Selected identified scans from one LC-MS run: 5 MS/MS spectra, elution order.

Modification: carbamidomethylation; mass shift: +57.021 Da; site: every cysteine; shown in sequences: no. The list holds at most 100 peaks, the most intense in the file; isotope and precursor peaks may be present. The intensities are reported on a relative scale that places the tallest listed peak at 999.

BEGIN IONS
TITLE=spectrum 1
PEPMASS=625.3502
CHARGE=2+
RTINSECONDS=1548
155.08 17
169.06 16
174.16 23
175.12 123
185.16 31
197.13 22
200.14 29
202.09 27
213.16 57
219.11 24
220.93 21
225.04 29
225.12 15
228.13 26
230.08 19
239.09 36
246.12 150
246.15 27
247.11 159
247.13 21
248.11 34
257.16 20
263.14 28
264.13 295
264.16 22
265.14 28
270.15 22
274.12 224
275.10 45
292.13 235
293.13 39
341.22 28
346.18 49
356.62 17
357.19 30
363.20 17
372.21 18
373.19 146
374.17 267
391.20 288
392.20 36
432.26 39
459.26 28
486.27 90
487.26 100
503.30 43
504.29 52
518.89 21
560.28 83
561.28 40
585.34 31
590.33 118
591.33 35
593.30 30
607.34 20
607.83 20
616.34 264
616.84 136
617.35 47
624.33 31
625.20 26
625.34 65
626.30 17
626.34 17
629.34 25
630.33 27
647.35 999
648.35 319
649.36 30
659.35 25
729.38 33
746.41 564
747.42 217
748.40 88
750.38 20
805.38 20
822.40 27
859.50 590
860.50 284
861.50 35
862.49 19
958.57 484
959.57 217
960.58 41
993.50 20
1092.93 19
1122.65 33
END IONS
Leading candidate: QYVLVGSAGTVR
Reliability: 99%
Lower-ranked matches: -
Calculated mass: 1248.6826 Da
Bonds covered: 7 of 11
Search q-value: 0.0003
Annotation: 175.12 is y1, 185.16 is internal VL-28, 213.16 is internal VL, 257.16 is y2-17, 263.14 is internal YV, 264.13 is a2, 265.14 is a2 iso1, 274.12 is b2-18, 275.10 is b2-17, 292.13 is b2, 293.13 is b2 iso1, 363.20 is a3, 373.19 is b3-18, 374.17 is b3-17, 391.20 is b3, 392.20 is b3 iso1, 432.26 is y4, 486.27 is b4-18, 487.26 is b4-17, 585.34 is b5-18, 590.33 is y6, 591.33 is y6 iso1, 616.34 is precursor-18^2, 616.84 is precursor-18^2 iso1, 617.35 is precursor-18^2 iso2, 629.34 is y7-18, 647.35 is y7, 648.35 is y7 iso1, 746.41 is y8, 747.42 is y8 iso1, 859.50 is y9, 860.50 is y9 iso1, 861.50 is y9 iso2, 958.57 is y10, 959.57 is y10 iso1, 960.58 is y10 iso2

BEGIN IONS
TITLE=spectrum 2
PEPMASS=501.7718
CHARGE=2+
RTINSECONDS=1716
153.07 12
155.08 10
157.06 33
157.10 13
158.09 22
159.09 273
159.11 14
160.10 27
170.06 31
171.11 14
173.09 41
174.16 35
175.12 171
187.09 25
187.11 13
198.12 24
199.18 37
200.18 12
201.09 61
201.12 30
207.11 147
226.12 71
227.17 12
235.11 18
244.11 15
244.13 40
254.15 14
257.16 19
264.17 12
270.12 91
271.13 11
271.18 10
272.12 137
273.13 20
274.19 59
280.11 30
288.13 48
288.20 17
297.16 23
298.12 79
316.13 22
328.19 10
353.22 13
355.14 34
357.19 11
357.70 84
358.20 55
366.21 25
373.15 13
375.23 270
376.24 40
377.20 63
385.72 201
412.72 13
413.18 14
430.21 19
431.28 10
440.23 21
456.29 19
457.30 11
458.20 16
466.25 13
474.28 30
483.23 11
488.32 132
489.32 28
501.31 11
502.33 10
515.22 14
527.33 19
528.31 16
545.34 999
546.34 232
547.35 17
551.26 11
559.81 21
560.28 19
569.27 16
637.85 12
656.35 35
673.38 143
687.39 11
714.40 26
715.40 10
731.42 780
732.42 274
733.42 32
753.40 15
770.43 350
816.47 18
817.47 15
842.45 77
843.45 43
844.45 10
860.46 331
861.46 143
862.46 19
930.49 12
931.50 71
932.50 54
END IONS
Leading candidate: AAEWGLTVR
Reliability: 99%
Lower-ranked matches: -
Calculated mass: 1001.5294 Da
Bonds covered: 8 of 8
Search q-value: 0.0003
Annotation: 158.09 is y1-17, 159.09 is immonium W, 160.10 is immonium W iso1, 171.11 is internal GL, 173.09 is internal AE-28, 175.12 is y1, 201.09 is internal AE, 201.12 is internal TV, 244.11 is internal WG, 244.13 is a3, 257.16 is y2-17, 264.17 is y5-18^2, 272.12 is b3, 273.13 is b3 iso1, 274.19 is y2, 288.13 is internal EW-28, 298.12 is internal EW-18, 316.13 is internal EW, 355.14 is internal EWG-18, 357.70 is y6-17^2, 358.20 is y6-17^2 iso1, 366.21 is y6^2, 373.15 is internal EWG, 375.23 is y3, 376.24 is y3 iso1, 430.21 is a4, 458.20 is b4, 466.25 is y8^2, 488.32 is y4, 489.32 is y4 iso1, 515.22 is b5, 527.33 is y5-18, 528.31 is y5-17, 545.34 is y5, 546.34 is y5 iso1, 547.35 is y5 iso2, 731.42 is y6, 732.42 is y6 iso1, 733.42 is y6 iso2, 842.45 is y7-18, 843.45 is y7-18 iso1, 844.45 is y7-18 iso2, 860.46 is y7, 861.46 is y7 iso1, 862.46 is y7 iso2, 931.50 is y8, 932.50 is y8 iso1

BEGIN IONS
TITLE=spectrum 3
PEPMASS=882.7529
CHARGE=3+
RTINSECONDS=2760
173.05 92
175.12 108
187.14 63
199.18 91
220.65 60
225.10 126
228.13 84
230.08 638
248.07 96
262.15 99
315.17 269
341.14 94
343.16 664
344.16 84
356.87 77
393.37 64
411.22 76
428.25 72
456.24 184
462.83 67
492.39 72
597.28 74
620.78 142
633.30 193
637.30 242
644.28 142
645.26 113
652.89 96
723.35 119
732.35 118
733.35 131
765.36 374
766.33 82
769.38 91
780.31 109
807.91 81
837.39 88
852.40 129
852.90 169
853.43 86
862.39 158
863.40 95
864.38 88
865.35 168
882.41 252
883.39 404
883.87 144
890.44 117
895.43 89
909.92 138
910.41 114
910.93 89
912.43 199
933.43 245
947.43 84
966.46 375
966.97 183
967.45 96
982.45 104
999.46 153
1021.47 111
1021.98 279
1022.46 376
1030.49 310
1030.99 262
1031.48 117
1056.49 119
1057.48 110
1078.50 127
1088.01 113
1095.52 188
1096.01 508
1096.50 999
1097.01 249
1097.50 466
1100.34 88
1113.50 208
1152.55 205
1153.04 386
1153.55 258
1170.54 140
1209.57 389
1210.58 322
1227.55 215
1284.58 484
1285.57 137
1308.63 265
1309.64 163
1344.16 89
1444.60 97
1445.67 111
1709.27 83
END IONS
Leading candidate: DGGLLMQLDGNSHVIYAEEEAAGTR
Reliability: 99%
Lower-ranked matches: -
Calculated mass: 2645.2391 Da
Bonds covered: 17 of 24
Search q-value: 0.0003
Annotation: 173.05 is b2, 175.12 is y1, 225.10 is internal SH, 228.13 is internal GGL, 230.08 is b3, 315.17 is a4, 343.16 is b4, 344.16 is b4 iso1, 428.25 is a5, 456.24 is b5, 723.35 is y13^2, 733.35 is y7, 852.40 is y16^2, 852.90 is y16^2 iso1, 862.39 is y8, 863.40 is y8 iso1, 909.92 is y17^2, 933.43 is y9, 966.46 is y18^2, 966.97 is y18^2 iso1, 982.45 is b10-18, 1021.47 is y19-18^2, 1021.98 is b19^2, 1030.49 is y19^2, 1030.99 is y19^2 iso1, 1078.50 is y10-18, 1096.01 is y20^2, 1096.50 is y10, 1097.50 is y10 iso1, 1113.50 is b21-17^2, 1152.55 is y21^2, 1209.57 is y11, 1210.58 is y11 iso1, 1227.55 is b24-18^2, 1308.63 is y12, 1309.64 is y12 iso1

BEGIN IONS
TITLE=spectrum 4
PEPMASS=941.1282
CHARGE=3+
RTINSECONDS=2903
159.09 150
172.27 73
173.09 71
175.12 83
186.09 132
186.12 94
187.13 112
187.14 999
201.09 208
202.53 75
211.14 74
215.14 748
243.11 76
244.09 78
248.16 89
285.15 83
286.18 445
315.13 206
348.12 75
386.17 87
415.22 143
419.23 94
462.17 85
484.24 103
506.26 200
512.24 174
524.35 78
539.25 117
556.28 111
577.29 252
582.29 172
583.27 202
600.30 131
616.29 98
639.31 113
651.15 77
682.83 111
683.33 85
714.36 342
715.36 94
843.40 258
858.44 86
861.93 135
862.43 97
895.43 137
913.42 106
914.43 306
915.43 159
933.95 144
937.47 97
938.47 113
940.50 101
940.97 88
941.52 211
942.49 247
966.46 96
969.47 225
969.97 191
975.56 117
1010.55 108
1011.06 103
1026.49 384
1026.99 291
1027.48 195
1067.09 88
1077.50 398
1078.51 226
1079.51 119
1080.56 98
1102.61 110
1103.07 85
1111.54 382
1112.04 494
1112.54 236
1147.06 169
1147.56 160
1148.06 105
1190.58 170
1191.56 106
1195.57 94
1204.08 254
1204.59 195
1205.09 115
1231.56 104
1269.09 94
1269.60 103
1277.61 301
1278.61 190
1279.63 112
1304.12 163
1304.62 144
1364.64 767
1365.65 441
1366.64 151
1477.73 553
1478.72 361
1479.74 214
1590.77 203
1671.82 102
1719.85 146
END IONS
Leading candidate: TLAENAGLNAM(ox)EIISSLYAEHASGNTK
Reliability: 99%
Lower-ranked matches: -
Calculated mass: 2820.3600 Da
Bonds covered: 22 of 26
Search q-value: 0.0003
Annotation: 173.09 is y3-17^2, 186.09 is internal NA, 187.14 is a2, 201.09 is internal AE, 215.14 is b2, 243.11 is internal NAG, 244.09 is internal EN, 248.16 is y2, 285.15 is internal GLN, 286.18 is b3, 315.13 is internal AEN, 348.12 is internal AM(ox)E, 386.17 is internal AENA, 415.22 is b4, 419.23 is y4, 462.17 is internal NAM(ox)E, 506.26 is y5, 512.24 is b5-17, 539.25 is y10^2, 577.29 is y6, 582.29 is b6-18, 583.27 is b6-17, 600.30 is b6, 639.31 is y12^2, 682.83 is y13^2, 683.33 is y13^2 iso1, 714.36 is y7, 715.36 is y7 iso1, 843.40 is y8, 914.43 is y9, 915.43 is y9 iso1, 933.95 is y17^2, 937.47 is b10-18, 938.47 is b10-18 iso1, 969.47 is y18^2, 969.97 is y18^2 iso1, 1026.49 is y19^2, 1026.99 is y19^2 iso1, 1077.50 is y10, 1078.51 is y10 iso1, 1079.51 is y10 iso2, 1111.54 is y21^2, 1112.04 is y21^2 iso1, 1112.54 is y21^2 iso2, 1147.06 is y22^2, 1147.56 is y22^2 iso1, 1148.06 is y22^2 iso2, 1190.58 is y11, 1195.57 is y23-17^2, 1204.08 is y23^2, 1231.56 is b12, 1277.61 is y12, 1278.61 is y12 iso1, 1304.12 is y25^2, 1304.62 is y25^2 iso1, 1364.64 is y13, 1365.65 is y13 iso1, 1366.64 is y13 iso2, 1477.73 is y14, 1719.85 is y16

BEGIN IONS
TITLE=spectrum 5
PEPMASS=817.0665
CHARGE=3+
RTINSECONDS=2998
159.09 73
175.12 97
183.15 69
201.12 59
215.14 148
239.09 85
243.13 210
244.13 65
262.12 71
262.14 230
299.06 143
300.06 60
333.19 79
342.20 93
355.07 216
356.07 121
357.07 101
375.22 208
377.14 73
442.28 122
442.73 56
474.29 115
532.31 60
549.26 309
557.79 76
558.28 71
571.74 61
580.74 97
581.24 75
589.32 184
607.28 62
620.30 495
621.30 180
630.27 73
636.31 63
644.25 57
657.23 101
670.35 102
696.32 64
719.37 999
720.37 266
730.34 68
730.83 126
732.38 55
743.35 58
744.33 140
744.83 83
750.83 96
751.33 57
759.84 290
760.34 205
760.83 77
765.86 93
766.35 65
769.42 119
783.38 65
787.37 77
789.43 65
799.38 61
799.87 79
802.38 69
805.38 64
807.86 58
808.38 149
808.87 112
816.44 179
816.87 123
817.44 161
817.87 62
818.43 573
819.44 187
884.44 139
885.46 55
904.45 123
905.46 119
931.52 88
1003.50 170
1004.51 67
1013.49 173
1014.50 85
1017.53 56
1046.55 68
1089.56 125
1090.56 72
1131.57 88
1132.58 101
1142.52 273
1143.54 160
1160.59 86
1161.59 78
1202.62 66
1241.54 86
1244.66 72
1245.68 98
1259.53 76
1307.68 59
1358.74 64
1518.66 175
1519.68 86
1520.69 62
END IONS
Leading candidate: IRGIDDVDEEFNDLVVASEASR
Reliability: 99%
Lower-ranked matches: -
Calculated mass: 2448.1769 Da
Bonds covered: 13 of 21
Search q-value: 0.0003
Annotation: 175.12 is y1, 333.19 is y3, 377.14 is internal FND, 442.73 is b8^2, 549.26 is y5, 620.30 is y6, 621.30 is y6 iso1, 670.35 is b6, 719.37 is y7, 720.37 is y7 iso1, 750.83 is b13-18^2, 751.33 is b13-18^2 iso1, 759.84 is b13^2, 760.34 is b13^2 iso1, 769.42 is b7, 783.38 is y14^2, 807.86 is b14-17^2, 884.44 is b8, 931.52 is y9, 1013.49 is b9, 1014.50 is b9 iso1, 1046.55 is y10, 1142.52 is b10, 1143.54 is b10 iso1, 1160.59 is y11, 1161.59 is y11 iso1, 1307.68 is y12, 1518.66 is b13

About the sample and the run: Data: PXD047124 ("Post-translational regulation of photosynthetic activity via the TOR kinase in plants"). The sample was sourced from Nicotiana benthamiana. Recorded for this sample: material: leaf; treatment: biotin labelling; time: 30 min; extract: streptavidin enrichment of biotinylated proteins. Digestion enzyme: trypsin. Data were collected with HCD fragmentation on Q Exactive.